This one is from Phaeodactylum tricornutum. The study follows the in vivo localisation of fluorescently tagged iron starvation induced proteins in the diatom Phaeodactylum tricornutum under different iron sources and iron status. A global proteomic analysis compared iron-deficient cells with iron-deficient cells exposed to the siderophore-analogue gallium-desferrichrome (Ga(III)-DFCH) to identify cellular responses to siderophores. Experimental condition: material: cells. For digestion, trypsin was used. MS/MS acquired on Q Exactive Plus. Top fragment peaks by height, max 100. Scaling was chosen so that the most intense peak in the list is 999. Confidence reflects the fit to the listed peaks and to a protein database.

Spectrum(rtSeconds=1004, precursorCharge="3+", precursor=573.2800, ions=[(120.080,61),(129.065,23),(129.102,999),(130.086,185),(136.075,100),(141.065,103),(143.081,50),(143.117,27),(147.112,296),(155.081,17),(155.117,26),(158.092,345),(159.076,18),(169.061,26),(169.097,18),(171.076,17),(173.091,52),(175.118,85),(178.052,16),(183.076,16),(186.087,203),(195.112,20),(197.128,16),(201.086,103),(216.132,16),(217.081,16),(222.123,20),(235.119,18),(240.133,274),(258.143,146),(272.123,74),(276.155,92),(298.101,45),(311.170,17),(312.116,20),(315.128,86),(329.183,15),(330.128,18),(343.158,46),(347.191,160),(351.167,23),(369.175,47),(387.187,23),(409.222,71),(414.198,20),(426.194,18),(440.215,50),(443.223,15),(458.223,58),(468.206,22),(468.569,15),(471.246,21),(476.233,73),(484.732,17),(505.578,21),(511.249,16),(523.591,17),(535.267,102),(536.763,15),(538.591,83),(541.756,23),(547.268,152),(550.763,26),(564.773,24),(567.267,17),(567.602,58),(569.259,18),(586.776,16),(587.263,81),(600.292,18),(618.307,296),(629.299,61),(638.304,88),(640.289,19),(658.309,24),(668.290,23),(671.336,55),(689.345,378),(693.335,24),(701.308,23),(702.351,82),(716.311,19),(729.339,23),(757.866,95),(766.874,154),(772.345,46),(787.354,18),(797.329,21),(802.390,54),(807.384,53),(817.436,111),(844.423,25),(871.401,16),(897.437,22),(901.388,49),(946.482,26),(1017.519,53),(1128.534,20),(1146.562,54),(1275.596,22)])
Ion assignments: 147.112 = y(1) +K, 276.155 = y(2) +E, 347.191 = y(3) +A, 476.233 = y(4) +E, 547.268 = y(5) +A, 618.307 = y(6) +A, 689.345 = y(7) +A, 817.436 = y(8) +K, 409.222 = y(8)^2, 946.482 = y(9) +E, 1017.519 = y(10) +A, 1146.562 = y(11) +E, 1275.596 = y(12) +E, 638.304 = y(12)^2, 702.351 = y(13)^2 +K, 468.569 = y(13)^3, 766.874 = y(14)^2 +E, 802.390 = y(15)^2 +A, 535.267 = y(15)^3, 186.087 = b(2) +NA, 315.128 = b(3) +E, 443.223 = b(4) +K, 701.308 = b(6) +EE, 772.345 = b(7) +A, 901.388 = b(8) +E, 550.763 = b(10)^2 +KA, 129.102 = y(1)-18, 130.086 = y(1)-17, 258.143 = y(2)-18, 329.183 = y(3)-18, 458.223 = y(4)-18, 600.292 = y(6)-18, 671.336 = y(7)-18, 564.773 = y(11)-18^2, 629.299 = y(12)-18^2, 757.866 = y(14)-18^2, 169.061 = b(2)-17, 298.101 = b(3)-17, 426.194 = b(4)-17, 541.756 = b(10)-18^2, 158.092 = a(2), 567.602 = precursor-17^3, 143.081 = int. AA, 173.091 = int. AE-28, 183.076 = int. AE-18, 201.086 = int. AE, 272.123 = int. AAE, 312.116 = int. EEA-18, 330.128 = int. EEA, 343.158 = int. AAAE, 369.175 = int. EKE-18, 387.187 = int. EKE
Sequences that fit:
  NAEKEEAEKAAAEAEK - very high, 99%
Monoisotopic mass: 1716.8166 Da; Mass error: +0.9 ppm; Organism: Phaeodactylum tricornutum; Precursor neutral mass: 1716.818 Da; Order not shown by the fragments: none